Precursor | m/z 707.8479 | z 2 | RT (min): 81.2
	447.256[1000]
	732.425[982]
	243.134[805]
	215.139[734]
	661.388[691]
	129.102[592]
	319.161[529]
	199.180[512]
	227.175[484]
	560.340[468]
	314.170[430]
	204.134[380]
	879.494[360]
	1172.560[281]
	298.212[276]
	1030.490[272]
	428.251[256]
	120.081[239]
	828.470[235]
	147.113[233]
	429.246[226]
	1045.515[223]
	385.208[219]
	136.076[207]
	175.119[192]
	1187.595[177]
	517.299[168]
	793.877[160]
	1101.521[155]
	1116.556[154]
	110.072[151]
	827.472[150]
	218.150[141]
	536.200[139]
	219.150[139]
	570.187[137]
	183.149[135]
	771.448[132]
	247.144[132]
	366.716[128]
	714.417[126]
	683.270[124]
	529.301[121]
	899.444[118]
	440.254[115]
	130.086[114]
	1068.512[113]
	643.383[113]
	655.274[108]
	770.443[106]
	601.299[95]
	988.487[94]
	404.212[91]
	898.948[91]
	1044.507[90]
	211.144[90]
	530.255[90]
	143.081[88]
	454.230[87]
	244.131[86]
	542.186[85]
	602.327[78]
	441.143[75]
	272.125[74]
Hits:
* IEAAC[Trioxidation]FATIKDGK (confidence 90%)
Calculated mass: 1413.6810 Da
Precursor error: +0.2 ppm
Matched intensity: 64%
Bonds covered: 11 of 12
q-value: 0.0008
Protein: Isocitrate dehydrogenase [NAD] subunit alpha, mitochondrial (Idh3a, Q9D6R2)
Location: 327-339
Organism: Mus musculus
Peak annotations:
- 447.256: y4
- 732.425: y7
- 243.134: b2
- 215.139: a2
- 661.388: y6
- 129.102: y1-H2O
- 319.161: y3
- 560.340: y5
- 314.170: b3
- 204.134: y2
- 879.494: y8
- 1172.560: y11
- 1030.490: y9
- 120.081: Imm-F
- 147.113: y1
- 429.246: y4-H2O
- 385.208: b4
- 1101.521: y10
- 536.200: b5
- 366.716: y7^2+
- 714.417: y7-H2O
- 683.270: b6
- 440.254: y8^2+
- 130.086: y1-NH3
- 643.383: y6-H2O
- 655.274: a6
- 143.081: internal-AA
- 244.131: internal-KD
- 441.143: internal-AAC[Trioxidation]F
- 272.125: internal-EAA

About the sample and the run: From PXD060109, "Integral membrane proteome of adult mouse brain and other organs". The sample under study is from Mus musculus. Recorded for this sample: genotype: wild type; material: forebrain; extract: integral membrane fraction (carbonate-extracted); time: adult. Peptides were produced with trypsin as the protease.